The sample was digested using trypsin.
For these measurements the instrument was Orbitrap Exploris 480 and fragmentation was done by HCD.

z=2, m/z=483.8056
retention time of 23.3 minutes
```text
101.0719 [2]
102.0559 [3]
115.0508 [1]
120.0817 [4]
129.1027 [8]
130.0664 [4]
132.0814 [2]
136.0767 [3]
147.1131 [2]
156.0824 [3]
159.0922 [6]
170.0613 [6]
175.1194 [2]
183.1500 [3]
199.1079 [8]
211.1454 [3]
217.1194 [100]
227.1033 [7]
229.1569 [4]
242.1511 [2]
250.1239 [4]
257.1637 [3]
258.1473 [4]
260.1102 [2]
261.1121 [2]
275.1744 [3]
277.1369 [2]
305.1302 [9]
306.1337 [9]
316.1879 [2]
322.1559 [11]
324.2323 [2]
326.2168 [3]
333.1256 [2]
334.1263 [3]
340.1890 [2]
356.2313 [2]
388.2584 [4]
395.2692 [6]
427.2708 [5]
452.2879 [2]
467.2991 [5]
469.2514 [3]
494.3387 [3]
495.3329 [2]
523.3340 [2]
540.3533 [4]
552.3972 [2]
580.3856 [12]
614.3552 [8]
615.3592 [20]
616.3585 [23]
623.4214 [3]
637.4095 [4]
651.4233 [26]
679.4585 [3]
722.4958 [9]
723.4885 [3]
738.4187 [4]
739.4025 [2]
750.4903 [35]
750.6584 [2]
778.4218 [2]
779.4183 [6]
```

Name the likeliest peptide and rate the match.
KGAPIIAVPT
Confidence: secure, 98%

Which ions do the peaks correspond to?
| m/z | ion |
|---|---|
| 102.06 | y1-H2O |
| 183.15 | int(PI-CO) |
| 199.11 | y2-H2O |
| 211.15 | int(PI) |
| 217.12 | y2 |
| 257.16 | b3 |
| 316.19 | y3 |
| 324.23 | int(PII) |
| 326.22 | b7^2 |
| 395.27 | int(APII) |
| 467.30 | b5 |
| 494.34 | int(PIIAV) |
| 580.39 | b6 |
| 651.42 | b7 |
| 722.50 | a8 |
| 750.49 | b8 |

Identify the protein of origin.
Iron-containing alcohol dehydrogenase (GFC01_10190, A0A6N7IR89, Desulfofundulus thermobenzoicus), residues 134 to 143 (other genes whose proteins hold it: 1).

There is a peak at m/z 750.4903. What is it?
The ion b8 accounts for m/z 750.4903: the first 8 residues (KGAPIIAV), charge 1+.